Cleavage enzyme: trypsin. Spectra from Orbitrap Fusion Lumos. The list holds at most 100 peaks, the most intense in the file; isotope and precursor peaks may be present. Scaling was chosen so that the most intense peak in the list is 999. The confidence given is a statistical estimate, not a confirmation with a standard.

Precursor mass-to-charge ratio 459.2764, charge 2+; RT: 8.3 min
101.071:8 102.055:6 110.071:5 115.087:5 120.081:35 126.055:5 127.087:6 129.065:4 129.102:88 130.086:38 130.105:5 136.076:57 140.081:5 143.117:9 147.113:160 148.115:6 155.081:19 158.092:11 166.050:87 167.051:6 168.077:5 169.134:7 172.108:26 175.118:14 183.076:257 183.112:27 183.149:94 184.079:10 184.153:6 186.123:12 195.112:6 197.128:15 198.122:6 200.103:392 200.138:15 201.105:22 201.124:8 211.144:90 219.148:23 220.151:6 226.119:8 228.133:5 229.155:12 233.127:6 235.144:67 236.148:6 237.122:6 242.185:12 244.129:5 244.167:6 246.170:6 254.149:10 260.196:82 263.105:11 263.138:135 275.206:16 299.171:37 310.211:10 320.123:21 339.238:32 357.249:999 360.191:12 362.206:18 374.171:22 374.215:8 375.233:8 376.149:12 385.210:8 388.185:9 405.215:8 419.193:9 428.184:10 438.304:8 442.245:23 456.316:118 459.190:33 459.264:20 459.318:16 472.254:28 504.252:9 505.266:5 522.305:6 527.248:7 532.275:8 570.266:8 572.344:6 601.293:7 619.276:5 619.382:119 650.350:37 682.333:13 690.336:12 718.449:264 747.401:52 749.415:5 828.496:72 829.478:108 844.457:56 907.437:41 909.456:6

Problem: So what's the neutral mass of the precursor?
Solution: 916.538 Da [(m/z − 1.00728) × 2].

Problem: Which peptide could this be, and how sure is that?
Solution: AQVYVPLK, very strong

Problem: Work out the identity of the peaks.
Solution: 147.11: y1 +K, 260.20: y2 +L, 357.25: y3 +P, 456.32: y4 +V, 619.38: y5 +Y, 718.45: y6 +V, 200.10: b2 +AQ, 299.17: b3 +V, 129.10: y1-H2O, 130.09: y1-NH3, 242.19: y2-H2O, 339.24: y3-H2O, 438.30: y4-H2O, 829.48: y7-NH3, 183.08: b2-NH3, 172.11: a2, 169.13: int VP-CO, 183.15: int PL-CO, 197.13: int VP, 200.14: int QV-CO, 211.14: int PL, 228.13: int QV, 235.14: int VY-CO, 263.14: int VY, 310.21: int VPL, 360.19: int YVP, 362.21: int VYV, 101.07: imm Q, 136.08: imm Y, 130.11: y1-H2O M+1, 148.12: y1 M+1, 184.08: b2-NH3 M+1, 184.15: int PL-CO M+1, 201.11: b2 M+1, 236.15: int VY-CO M+1

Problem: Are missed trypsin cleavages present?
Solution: Missed sites: 0.

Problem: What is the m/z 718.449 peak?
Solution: The m/z 718.449 peak is y6, meaning the last 6 residues (VYVPLK), charge 1+.